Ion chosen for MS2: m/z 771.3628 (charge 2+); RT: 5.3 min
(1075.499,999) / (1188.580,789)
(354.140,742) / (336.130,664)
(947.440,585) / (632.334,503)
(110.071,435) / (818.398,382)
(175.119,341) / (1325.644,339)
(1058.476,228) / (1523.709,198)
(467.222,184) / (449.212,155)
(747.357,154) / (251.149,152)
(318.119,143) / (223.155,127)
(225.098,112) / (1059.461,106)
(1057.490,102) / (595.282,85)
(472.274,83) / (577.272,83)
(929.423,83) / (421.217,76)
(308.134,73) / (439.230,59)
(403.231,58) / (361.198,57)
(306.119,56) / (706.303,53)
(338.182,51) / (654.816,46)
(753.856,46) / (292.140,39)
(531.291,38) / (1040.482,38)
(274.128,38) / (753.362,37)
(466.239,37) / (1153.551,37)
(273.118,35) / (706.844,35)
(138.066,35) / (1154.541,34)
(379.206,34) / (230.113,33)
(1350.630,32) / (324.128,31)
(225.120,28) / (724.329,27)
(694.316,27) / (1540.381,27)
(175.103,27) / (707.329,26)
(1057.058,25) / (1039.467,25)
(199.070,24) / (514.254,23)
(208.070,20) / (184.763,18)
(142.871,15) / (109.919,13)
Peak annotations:
y(9)	1075.499
y(10)	1188.580
b(3)	354.140
b(3)-H2O	336.130
y(8)	947.440
y(5)	632.334
imm(H)	110.071
y(7)	818.398
y(1)	175.119
y(11)	1325.644
y(9)-NH3	1058.476
b(4)	467.222
b(4)-H2O	449.212
y(6)	747.357
int HL	251.149
int HL-CO	223.155
int SH	225.098
y(9)-H2O	1057.490
b(5)	595.282
b(5)-H2O	577.272
y(8)-H2O	929.423
a(4)	439.230
y(3)	403.231
int SHL	338.182
y(11)-NH3²⁺	654.816
y(4)	531.291
int SHLQ	466.239
y(2)-NH3	273.118
y(12)²⁺	706.844
int HLQ	379.206
int TQ	230.113
b(6)	724.329
b(2)-H2O	199.070
y(4)-NH3	514.254
Top candidate: ESHLQEADTQIDR
Match confidence: 99%
Modifications: none; Elemental formula: C62H100N20O26; Calculated monoisotopic mass: 1540.7118 Da; Matched intensity: 84%; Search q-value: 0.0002; Observed mass: 1540.711 Da; Stretches of unproven order: I11-D12

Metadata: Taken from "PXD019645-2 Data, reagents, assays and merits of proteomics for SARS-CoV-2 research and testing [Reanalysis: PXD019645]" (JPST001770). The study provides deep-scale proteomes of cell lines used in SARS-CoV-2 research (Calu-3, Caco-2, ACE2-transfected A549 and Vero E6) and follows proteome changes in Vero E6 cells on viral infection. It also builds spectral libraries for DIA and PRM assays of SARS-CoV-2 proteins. For digestion, trypsin was used. Acquired on Orbitrap Fusion Lumos.